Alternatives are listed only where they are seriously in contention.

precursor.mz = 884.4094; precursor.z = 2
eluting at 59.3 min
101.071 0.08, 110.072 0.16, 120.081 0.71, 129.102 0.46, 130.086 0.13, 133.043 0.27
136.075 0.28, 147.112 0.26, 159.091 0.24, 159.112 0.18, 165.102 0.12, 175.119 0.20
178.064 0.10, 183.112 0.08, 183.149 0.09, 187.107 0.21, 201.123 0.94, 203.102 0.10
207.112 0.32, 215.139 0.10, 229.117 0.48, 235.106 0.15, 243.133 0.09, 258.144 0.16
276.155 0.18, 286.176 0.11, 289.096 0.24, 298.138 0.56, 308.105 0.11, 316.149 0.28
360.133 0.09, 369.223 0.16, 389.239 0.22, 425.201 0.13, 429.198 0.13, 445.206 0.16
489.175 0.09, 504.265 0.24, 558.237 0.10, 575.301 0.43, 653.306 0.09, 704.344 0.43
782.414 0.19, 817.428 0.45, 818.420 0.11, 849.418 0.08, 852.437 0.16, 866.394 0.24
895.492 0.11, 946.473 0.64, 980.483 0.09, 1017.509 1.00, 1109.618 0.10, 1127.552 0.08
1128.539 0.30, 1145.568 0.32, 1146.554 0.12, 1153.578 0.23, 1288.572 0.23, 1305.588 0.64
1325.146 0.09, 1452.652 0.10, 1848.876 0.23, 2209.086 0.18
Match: DLSFC[+57.0215]QAELEADLEK
Assignment confidence: very strong, 99%
Modified residues: carbamidomethylation on C5; Precursor mass error: +0.5 ppm; Intensity explained: 73%; Bond coverage: 13 of 14; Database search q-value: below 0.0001; Measured neutral mass: 1766.804 Da
Ions assigned:
147.112 → y(1)+
276.155 → y(2)+
389.239 → y(3)+
504.265 → y(4)+
575.301 → y(5)+
704.344 → y(6)+
817.428 → y(7)+
946.473 → y(8)+
1017.509 → y(9)+
1145.568 → y(10)+
1305.588 → y(11)+
653.306 → y(11)++
1452.652 → y(12)+
229.117 → b(2)+
316.149 → b(3)+
129.102 → y(1)-H2O+
130.086 → y(1)-NH3+
258.144 → y(2)-H2O+
1127.552 → y(10)-H2O+
1128.539 → y(10)-NH3+
1288.572 → y(11)-NH3+
298.138 → b(3)-H2O+
445.206 → b(4)-H2O+
201.123 → a(2)+
207.112 → internal SF-CO
215.139 → internal EL-CO
235.106 → internal SF
243.133 → internal EL
289.096 → internal C[+57.0215]Q
308.105 → internal FC[+57.0215]
360.133 → internal C[+57.0215]QA
429.198 → internal LEAD
489.175 → internal C[+57.0215]QAE
101.071 → immonium Q
120.081 → immonium F
133.043 → immonium C(cam)

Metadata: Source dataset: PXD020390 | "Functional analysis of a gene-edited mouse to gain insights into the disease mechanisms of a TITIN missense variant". organism=Mus musculus. Heart proteins fractionated into myofilament and cytoplasmic fractions; digestion on S-Trap 96-well plates following the manufacturer's protocol; LC-MS/MS on a Q Exactive. Sample details: material: heart. Enzyme: trypsin. Instrument | Q Exactive.